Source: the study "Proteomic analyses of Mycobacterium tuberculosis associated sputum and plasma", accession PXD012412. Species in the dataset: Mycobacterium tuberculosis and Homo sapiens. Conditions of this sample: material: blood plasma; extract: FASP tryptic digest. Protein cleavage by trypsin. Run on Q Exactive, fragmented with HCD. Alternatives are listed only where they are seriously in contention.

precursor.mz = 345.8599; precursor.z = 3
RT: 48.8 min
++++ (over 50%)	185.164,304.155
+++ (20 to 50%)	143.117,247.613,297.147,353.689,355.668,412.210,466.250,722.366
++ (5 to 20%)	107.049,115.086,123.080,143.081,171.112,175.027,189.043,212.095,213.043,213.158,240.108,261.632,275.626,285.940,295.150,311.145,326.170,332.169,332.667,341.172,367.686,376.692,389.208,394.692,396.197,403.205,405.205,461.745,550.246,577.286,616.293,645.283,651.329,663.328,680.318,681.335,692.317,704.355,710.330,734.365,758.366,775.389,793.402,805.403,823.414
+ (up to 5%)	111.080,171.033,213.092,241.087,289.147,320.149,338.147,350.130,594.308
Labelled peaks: nothing assigned
Proposed sequence: unassigned
Precursor neutral mass: 1034.558 Da